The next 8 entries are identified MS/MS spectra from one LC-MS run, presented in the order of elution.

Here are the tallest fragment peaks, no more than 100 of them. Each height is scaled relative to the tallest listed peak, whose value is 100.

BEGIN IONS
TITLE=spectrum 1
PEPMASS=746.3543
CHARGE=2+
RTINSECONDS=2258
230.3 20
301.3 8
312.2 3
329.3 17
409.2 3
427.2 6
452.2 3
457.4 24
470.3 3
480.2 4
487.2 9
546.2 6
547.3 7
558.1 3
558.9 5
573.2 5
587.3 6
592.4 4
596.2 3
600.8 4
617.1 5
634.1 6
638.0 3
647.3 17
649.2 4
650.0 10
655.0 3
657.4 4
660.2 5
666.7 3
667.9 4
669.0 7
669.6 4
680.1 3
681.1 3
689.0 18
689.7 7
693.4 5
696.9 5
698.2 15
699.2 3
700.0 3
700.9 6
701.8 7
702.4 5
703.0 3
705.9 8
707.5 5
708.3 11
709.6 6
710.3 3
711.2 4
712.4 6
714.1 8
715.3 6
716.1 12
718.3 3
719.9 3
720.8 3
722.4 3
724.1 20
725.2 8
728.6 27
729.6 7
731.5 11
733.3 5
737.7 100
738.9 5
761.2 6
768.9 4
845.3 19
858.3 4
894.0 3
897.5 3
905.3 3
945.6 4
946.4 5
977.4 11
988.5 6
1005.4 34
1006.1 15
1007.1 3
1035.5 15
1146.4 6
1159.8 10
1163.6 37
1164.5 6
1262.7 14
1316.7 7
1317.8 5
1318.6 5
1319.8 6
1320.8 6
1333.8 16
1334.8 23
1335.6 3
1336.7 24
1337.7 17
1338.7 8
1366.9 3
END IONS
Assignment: [TMT6plex]-VQC[Carbamidomethyl]NNC[Carbamidomethyl]PGTGR
Chance of being right: 0.99
Precursor mass error: +1.3 ppm | Intensity explained: 33% | Protein: Uncharacterized protein (PAPYR_7724, A0ABQ8UCA6) | Location: 228-238 | Measured neutral mass: 1490.694 Da
Ion assignments: a1 301.3 | b1 329.3 | b2 457.4 | y5 487.2 | y6 647.3 | b4 731.5 | parent-18^2+ 737.7 | b6-17 988.5 | b6 1005.4 | y9 1035.5 | b8 1159.8 | y10 1163.6 | y10 iso1 1164.5

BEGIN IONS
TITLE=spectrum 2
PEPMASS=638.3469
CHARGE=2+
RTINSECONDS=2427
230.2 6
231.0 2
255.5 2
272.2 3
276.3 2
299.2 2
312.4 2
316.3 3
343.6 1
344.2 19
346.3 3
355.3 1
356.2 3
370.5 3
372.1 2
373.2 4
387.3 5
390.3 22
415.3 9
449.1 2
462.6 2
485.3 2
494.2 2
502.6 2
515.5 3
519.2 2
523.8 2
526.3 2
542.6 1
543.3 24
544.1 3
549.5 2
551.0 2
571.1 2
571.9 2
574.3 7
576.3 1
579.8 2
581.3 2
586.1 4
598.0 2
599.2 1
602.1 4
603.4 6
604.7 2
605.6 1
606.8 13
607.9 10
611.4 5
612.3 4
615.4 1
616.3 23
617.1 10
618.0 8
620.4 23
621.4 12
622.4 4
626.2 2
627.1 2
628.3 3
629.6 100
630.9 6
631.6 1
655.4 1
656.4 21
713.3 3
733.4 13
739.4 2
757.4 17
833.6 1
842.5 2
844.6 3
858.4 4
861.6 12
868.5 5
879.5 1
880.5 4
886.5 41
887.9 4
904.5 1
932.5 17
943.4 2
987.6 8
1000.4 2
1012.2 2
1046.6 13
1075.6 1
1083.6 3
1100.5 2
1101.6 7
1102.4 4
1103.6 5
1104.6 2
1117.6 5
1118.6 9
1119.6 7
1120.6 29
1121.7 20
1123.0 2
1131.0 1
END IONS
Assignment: [TMT6plex]-NAQITETNR
Chance of being right: 0.99
Precursor mass error: +0.8 ppm | Intensity explained: 55% | Protein: Cwf19l2 protein (PAPYR_6563, A0ABQ8UF21) | Location: 367-375 | Measured neutral mass: 1274.679 Da
Ion assignments: y2-17 272.2 | a1 316.3 | b1 344.2 | y3-17 373.2 | a2 387.3 | y3 390.3 | b2 415.3 | y4 519.2 | b3-17 526.3 | b3 543.3 | y5-17 603.4 | y5 620.4 | y5 iso1 621.4 | parent-18^2+ 629.6 | b4 656.4 | y6 733.4 | b5 757.4 | y7 861.6 | b6-18 868.5 | b6 886.5 | y8 932.5 | b7 987.6 | b8-18 1083.6 | b8 1101.6

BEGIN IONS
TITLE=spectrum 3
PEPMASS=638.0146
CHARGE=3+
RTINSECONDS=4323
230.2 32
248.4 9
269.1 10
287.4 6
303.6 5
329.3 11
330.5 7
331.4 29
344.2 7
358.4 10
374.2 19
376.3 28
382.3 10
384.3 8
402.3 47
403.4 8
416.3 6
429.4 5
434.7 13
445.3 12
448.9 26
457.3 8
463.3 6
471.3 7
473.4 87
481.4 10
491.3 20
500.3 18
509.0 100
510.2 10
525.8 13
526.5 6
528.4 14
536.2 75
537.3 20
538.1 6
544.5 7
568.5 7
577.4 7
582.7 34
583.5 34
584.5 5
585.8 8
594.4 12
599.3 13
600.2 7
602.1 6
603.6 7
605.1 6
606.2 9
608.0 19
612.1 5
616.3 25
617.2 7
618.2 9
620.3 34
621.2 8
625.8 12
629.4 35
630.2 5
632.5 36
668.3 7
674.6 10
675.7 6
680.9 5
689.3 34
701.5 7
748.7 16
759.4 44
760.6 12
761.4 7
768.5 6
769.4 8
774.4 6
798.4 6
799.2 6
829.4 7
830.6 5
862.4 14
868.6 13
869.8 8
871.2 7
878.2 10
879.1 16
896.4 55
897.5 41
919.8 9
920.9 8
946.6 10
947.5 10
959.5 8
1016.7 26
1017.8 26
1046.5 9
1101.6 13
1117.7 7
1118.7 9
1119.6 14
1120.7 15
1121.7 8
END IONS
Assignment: [TMT6plex]-NALAC[Carbamidomethyl]HPGNLVC[Carbamidomethyl]K[TMT6plex]
Chance of being right: 0.99
Precursor mass error: -0.3 ppm | Intensity explained: 34% | Protein: Thioesterase superfamily (PAPYR_768, A0ABQ8UXB0) | Location: 45-57 | Measured neutral mass: 1911.022 Da
Ion assignments: b1 344.2 | y1 376.3 | b6^2+ 448.9 | a3 500.3 | y7^2+ 509.0 | b8^2+ 525.8 | b3 528.4 | y2 536.2 | y2 iso1 537.3 | y8^2+ 577.4 | b9^2+ 582.7 | b4 599.3 | b11^2+ 689.3 | b5 759.4 | b5 iso1 760.6 | y5 862.4 | b6 896.4 | y7 1016.7

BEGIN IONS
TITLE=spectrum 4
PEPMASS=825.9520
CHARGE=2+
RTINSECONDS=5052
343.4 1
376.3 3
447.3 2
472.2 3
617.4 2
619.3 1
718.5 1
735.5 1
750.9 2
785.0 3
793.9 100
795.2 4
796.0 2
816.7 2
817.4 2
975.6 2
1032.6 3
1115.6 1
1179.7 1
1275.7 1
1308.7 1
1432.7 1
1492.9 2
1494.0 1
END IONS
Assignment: [TMT6plex]-LEM[Oxidation]GPC[Carbamidomethyl]TGLAK[TMT6plex]
Chance of being right: 0.90
Precursor mass error: +0.5 ppm | Intensity explained: 7% | Protein: Tenascin (PAPYR_951, A0ABQ8UT77) | Location: 1614-1624 | Measured neutral mass: 1649.889 Da
Ion assignments: y1 376.3 | b2 472.2 | y8 1032.6 | b10 1275.7

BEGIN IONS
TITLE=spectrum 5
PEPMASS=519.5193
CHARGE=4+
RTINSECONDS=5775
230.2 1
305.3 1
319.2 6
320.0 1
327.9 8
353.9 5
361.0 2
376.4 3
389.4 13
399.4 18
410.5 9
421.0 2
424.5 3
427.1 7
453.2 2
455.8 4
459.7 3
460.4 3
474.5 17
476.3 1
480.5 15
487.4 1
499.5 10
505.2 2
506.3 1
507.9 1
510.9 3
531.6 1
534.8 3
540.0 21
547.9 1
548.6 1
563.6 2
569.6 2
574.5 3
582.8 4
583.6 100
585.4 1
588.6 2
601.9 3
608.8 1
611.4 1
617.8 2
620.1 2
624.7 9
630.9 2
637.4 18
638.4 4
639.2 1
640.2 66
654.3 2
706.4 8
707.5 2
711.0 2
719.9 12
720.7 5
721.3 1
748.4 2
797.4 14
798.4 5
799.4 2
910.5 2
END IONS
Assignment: [TMT6plex]-MLYC[Carbamidomethyl]ISC[Carbamidomethyl]AVHSHIVR
Chance of being right: 0.99
Precursor mass error: +0.2 ppm | Intensity explained: 71% | Protein: peptidylprolyl isomerase (PAPYR_3419, A0ABQ8UMI2) | Location: 821-835 | Measured neutral mass: 2074.048 Da
Ion assignments: y10^3+ 389.4 | b4^2+ 399.4 | y7^2+ 424.5 | y8^2+ 459.7 | b2 or y12-18^3+ 474.5 | y12^3+ 480.5 | b6^2+ 499.5 | y9^2+ 540.0 | y10^2+ 583.6 | b3 637.4 | b3 iso1 638.4 | y11^2+ 640.2 | y12^2+ 719.9 | b4 797.4 | b4 iso1 798.4 | b5 910.5

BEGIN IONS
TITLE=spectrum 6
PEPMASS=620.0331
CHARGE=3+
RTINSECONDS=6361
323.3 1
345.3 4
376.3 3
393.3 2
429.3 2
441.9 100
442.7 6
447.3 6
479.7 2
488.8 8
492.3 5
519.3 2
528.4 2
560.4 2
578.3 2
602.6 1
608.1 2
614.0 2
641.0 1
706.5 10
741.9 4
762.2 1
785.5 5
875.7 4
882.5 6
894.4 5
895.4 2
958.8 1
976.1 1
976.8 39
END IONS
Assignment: [TMT6plex]-ANYPSLTPPQIAK[TMT6plex]
Chance of being right: 0.99
Precursor mass error: +0.5 ppm | Intensity explained: 67% | Protein: COP9 signalosome complex subunit 7b (PAPYR_3874, A0ABQ8ULT3) | Location: 81-93 | Measured neutral mass: 1857.077 Da
Ion assignments: y1 376.3 | y6^2+ 441.9 | y2 447.3 | b7-18^2+ 479.7 | b7^2+ 488.8 | y7^2+ 492.3 | b8-18^2+ 528.4 | y3 560.4 | b3 578.3 | b11^2+ 706.5 | b12^2+ 741.9 | y5 785.5 | y6 882.5

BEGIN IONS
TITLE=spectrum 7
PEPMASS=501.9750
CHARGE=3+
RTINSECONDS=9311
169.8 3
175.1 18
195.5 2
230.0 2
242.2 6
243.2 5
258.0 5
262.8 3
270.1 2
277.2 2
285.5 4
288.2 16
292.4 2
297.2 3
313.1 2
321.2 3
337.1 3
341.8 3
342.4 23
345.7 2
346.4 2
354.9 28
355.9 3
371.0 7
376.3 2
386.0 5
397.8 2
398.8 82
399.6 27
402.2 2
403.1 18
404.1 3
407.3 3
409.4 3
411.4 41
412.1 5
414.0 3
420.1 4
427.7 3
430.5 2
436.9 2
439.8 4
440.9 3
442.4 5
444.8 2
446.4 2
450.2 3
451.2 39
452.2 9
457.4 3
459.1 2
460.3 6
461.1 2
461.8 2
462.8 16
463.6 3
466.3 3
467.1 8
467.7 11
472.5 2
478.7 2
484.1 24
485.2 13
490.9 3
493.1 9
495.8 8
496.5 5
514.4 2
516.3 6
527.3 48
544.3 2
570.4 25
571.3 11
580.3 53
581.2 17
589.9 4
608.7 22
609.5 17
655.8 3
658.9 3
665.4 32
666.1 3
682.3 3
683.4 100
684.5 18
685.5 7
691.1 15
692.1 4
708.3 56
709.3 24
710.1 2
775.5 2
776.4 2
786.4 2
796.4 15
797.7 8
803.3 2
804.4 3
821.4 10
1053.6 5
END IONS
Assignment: [TMT6plex]-VLAGLLQEYLR
Chance of being right: 0.99
Precursor mass error: +0.5 ppm | Intensity explained: 68% | Protein: S-adenosylmethionine-dependent methyltransferase (PAPYR_994, A0ABQ8UTB0) | Location: 394-404 | Measured neutral mass: 1502.903 Da
Ion assignments: y1 175.1 | y2 288.2 | b5^2+ 342.4 | y5^2+ 354.9 | b6^2+ 398.8 | y6^2+ 411.4 | b2 442.4 | y3 451.2 | y3 iso1 452.2 | b7^2+ 462.8 | y7^2+ 467.7 | b8^2+ 527.3 | b4 570.4 | b4 iso1 571.3 | y4 580.3 | y4 iso1 581.2 | b9^2+ 608.7 | b10^2+ 665.4 | b5 683.4 | b5 iso1 684.5 | y5 708.3 | y5 iso1 709.3 | b6 796.4 | y6 821.4 | b8 1053.6

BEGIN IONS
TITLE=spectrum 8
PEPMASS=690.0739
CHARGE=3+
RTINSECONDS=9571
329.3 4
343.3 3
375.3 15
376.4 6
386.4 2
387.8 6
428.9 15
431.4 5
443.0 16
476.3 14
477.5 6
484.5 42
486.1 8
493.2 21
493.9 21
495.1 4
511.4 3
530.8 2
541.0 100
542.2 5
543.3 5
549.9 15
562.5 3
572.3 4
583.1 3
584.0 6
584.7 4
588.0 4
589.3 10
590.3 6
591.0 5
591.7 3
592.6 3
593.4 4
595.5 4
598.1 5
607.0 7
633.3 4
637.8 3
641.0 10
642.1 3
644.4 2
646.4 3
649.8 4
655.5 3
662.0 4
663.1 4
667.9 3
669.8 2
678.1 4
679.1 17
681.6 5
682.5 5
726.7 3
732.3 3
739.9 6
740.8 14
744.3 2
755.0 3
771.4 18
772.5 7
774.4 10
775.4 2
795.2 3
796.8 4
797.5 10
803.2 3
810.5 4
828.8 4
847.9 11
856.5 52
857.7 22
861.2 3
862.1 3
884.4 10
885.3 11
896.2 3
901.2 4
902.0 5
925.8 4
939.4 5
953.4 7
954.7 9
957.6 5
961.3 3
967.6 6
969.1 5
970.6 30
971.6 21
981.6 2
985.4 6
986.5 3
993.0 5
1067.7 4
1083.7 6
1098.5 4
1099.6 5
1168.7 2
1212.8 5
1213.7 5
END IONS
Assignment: [TMT6plex]-IPAEMITLNPAVLTSLR
Chance of being right: 0.99
Precursor mass error: +1.6 ppm | Intensity explained: 51% | Protein: U3 small nucleolar RNA-associated protein 7 (PAPYR_2319, A0ABQ8USG7) | Location: 438-454 | Measured neutral mass: 2067.200 Da
Ion assignments: b1 343.3 | y3 375.3 | y8^2+ 428.9 | b6^2+ 443.0 | y4 476.3 | y4 iso1 477.5 | y9^2+ 486.1 | b3-18 or b7^2+ 493.2 | b3 511.4 | b8-18^2+ 541.0 | b8^2+ 549.9 | y5 589.3 | b12^2+ 740.8 | b5 771.4 | b5 iso1 772.5 | b14^2+ 847.9 | y8 856.5 | y8 iso1 857.7 | b6 884.4 | y9 970.6 | y9 iso1 971.6 | y10 1083.7 | b9 1212.8

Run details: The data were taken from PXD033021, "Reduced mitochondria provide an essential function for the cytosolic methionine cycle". The sample is from Paratrimastix pyriformis. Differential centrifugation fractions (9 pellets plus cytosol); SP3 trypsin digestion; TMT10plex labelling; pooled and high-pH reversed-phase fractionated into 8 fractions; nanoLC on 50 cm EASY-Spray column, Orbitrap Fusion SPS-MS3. Sample details: material: cells; tmt channels: differential centrifugation subcellular fractions (LOPIT). Digestion of the proteins employed trypsin. The instrument was Orbitrap Fusion, and the fragmentation method was CID. MS2 resolution: low (0.5 m/z tolerance).